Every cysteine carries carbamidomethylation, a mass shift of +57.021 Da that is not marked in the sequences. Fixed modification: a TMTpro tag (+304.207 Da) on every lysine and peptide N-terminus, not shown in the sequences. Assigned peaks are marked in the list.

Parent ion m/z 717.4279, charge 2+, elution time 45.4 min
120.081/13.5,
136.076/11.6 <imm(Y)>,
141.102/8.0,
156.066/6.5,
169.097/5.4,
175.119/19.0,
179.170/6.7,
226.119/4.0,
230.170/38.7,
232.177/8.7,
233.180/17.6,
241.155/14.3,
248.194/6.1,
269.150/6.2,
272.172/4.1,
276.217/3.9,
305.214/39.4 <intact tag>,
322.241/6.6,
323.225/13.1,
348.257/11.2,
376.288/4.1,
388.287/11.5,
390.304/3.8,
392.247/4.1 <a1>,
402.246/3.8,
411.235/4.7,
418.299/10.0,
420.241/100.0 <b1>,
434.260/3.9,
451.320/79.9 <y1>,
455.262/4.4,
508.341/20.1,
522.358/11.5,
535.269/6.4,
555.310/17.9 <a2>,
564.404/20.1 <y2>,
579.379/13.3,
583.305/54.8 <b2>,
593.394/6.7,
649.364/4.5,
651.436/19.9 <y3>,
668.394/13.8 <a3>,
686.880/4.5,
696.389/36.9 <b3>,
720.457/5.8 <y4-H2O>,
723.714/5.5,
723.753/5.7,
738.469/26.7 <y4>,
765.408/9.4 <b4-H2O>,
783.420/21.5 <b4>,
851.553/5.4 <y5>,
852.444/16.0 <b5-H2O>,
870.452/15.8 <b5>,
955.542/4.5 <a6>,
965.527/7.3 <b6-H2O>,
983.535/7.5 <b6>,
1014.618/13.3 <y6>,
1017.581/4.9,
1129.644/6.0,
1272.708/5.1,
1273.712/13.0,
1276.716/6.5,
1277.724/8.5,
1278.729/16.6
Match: DYISSLK [low, 50%]; or DYLSSIK [low, 50%]
These differ only by I and L, which have the same mass.
Measured neutral mass: 1432.841 Da

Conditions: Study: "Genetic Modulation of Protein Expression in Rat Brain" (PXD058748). The sample comes from Rattus norvegicus. Peptides were produced with trypsin as the protease. Spectra were recorded on Orbitrap Fusion using HCD fragmentation.